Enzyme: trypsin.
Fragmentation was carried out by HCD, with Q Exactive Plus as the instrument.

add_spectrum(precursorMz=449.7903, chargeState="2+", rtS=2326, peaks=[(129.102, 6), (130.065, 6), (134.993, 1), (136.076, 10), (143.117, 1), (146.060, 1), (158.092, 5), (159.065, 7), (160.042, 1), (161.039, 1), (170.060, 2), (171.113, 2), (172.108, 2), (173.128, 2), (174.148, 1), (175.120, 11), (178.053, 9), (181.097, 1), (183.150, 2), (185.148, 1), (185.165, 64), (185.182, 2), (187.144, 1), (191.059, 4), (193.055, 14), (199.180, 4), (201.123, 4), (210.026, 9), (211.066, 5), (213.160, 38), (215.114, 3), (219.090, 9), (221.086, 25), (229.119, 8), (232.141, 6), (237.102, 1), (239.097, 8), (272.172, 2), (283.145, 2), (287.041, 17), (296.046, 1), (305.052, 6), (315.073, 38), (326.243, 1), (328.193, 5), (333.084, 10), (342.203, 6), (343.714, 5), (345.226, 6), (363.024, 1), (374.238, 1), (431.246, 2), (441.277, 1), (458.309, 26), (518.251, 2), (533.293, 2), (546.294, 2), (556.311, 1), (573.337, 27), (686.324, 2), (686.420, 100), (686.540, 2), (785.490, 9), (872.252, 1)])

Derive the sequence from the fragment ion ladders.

The precursor appears at m/z 449.7903 with charge 2+; its neutral mass is 897.566 Da.

The y ladder begins at 19.018 (water plus a proton) and is read from the C-terminus:
y1 175.120: +156.102 = R
y2 232.141: +57.021 = G
y3 345.226: +113.085 = L/I
y4 458.309: +113.083 = L/I
y5 573.337: +115.028 = D
y6 686.420: +113.083 = L/I
y7 785.490: +99.070 = V
Last y -> MH+ (whole peptide): 113.08 = L/I

b ions: N-terminus first, starting mass one proton (1.007):
b2 213.160: +212.153 = tentatively L/I + V, order unknown
b3 326.243: +113.083 = L/I

Spectrum assigned to IVIDLIGR (calc. 897.565 Da). The ladders do not distinguish L from I.

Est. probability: 0.99
Marked peaks: int IG-CO (143.12), y1-NH3+ (158.09), int IG (171.11), y1+ (175.12), a2+ (185.17), int ID-CO (201.12), b2+ (213.16), y2-NH3+ (215.11), int ID (229.12), y2+ (232.14), b3+ (326.24), int IDL (342.20), y6++ (343.71), y3+ (345.23), y4+ (458.31), y5-NH3+ (556.31), y5+ (573.34), y6+ (686.42), y7+ (785.49)